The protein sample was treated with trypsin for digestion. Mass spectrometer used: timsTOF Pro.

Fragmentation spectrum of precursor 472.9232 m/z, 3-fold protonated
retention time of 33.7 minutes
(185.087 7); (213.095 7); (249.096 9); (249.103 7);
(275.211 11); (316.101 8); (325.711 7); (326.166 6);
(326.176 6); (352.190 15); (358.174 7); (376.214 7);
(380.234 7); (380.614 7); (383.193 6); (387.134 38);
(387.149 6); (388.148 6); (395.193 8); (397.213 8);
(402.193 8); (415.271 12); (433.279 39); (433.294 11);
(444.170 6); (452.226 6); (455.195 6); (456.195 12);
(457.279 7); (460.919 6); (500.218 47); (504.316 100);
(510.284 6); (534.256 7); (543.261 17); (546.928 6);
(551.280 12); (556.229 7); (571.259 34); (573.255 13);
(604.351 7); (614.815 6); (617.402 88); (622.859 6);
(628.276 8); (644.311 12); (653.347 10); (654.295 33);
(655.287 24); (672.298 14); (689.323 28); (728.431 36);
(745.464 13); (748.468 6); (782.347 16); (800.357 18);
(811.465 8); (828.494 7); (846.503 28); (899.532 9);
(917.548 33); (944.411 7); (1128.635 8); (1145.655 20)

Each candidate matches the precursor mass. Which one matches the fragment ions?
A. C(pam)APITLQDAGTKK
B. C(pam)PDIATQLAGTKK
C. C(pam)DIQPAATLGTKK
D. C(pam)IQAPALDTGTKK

Option B. b and y ion matches: 3 for A, 13 for B, 3 for C and 2 for D.

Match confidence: 0.98
Assignments: 275.211 -> y2 | 387.134 -> b3 | 415.271 -> y4-18 | 433.279 -> y4 | 500.218 -> b4 | 504.316 -> y5 | 543.261 -> a5 | 571.259 -> b5 | 617.402 -> y6 | 644.311 -> a6 | 654.295 -> b6-18 | 672.298 -> b6 | 728.431 -> y7-17 | 745.464 -> y7 | 782.347 -> b7-18 | 800.357 -> b7 | 828.494 -> y8-18 | 846.503 -> y8 | 899.532 -> y9-18 | 917.548 -> y9 | 1128.635 -> y11-17 | 1145.655 -> y11